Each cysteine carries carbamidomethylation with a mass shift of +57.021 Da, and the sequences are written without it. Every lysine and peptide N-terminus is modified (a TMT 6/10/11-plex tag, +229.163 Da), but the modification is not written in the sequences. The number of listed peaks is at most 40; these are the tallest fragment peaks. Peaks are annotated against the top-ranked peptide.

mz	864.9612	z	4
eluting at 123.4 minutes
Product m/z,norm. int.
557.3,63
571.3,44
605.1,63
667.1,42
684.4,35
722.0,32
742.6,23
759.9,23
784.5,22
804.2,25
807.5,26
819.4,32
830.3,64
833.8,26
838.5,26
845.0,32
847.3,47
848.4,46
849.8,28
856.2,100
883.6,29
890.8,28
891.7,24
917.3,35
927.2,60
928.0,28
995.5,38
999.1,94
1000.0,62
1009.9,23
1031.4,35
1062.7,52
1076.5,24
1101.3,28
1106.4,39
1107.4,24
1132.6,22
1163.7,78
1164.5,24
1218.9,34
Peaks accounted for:
883.6,y13++
927.2,y14++
999.1,y16++
1009.9,b17++
1106.4,y18++
1163.7,y19++
Candidate peptides:
1. YVLPSQTLNSQGSSQAQETHPLLGEWK [highly likely]
Molecular formula: C148[13C]8H244N38[15N]2O48 | Monoisotopic mass: 3455.8091 Da | Intensity explained: 20% | Backbone bonds with an ion: 6 of 26 | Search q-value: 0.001 | Protein match: Plexin-D1 (PLXND1, Q9Y4D7) | Position in protein: 1371-1397 | Observed mass: 3455.816 Da | Order not fixed by the main ion series: Y1-L8, S10-Q11, G12-S13, Q15-Q17, E18-K27

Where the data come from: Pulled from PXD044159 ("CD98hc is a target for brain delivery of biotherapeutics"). Organism of origin: Homo sapiens. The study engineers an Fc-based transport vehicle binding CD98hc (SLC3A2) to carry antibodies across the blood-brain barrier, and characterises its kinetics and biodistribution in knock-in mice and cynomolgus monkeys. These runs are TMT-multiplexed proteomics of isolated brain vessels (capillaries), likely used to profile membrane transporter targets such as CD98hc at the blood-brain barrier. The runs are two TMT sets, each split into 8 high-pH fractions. Protease: trypsin. Fragmentation: CID; instrument: Orbitrap Fusion. Low-resolution MS/MS; allow 0.5 m/z on fragment masses.